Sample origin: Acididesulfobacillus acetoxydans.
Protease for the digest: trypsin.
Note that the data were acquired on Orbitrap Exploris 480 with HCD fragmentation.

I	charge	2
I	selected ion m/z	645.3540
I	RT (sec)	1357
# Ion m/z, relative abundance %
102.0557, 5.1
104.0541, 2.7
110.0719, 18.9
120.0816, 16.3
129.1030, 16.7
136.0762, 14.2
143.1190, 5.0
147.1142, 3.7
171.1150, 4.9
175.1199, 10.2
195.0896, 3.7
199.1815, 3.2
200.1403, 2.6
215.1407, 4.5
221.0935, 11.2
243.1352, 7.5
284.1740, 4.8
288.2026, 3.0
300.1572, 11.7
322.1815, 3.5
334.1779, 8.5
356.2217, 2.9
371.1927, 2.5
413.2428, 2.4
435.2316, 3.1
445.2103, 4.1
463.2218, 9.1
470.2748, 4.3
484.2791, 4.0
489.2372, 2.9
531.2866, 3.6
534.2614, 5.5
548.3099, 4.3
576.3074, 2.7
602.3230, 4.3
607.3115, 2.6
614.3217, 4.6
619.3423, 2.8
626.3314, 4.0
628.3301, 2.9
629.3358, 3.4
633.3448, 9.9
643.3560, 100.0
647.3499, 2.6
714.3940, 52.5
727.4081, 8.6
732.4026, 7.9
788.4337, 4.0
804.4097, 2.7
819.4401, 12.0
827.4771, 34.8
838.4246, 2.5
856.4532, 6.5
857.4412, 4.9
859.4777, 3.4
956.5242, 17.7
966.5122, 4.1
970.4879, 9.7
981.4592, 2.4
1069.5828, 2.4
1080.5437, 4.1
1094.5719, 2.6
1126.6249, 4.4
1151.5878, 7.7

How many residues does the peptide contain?
Peptide length = 12 residues.

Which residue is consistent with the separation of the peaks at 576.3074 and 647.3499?
Subtraction gives 71.0425, which matches the residue mass of alanine (A) (71.0371).

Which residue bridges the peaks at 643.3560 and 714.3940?
The separation is 71.0380, consistent with alanine (A) at residue mass 71.0371.

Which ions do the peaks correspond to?
imm(E)	102.06
imm(Y)	136.08
int. GL-CO	143.12
int. GL	171.12
y1	175.12
int. LE-CO	215.14
b2	221.09
int. LE	243.14
int. GLE	300.16
y6²⁺	322.18
b3	334.18
int. LEL	356.22
int. GLEL	413.24
b4-H2O	445.21
b4	463.22
a5	548.31
b5	576.31
y6-NH3	626.33
b6-H2O	629.34
y6	643.36
b6	647.35
y7	714.39
y8	827.48
y9	956.52
y11	1126.62

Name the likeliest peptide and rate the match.
1. YGLELAPSGQVR [confident, 99%]
Likely interfering peptide: KAVEEGLENFSVYSVHK (3+, m/z 646.00): y1 147.11, b2 200.14, y2 284.17, y4 470.27, b6 614.32, b7 727.41, y7 819.44, y8 966.51, b9 970.49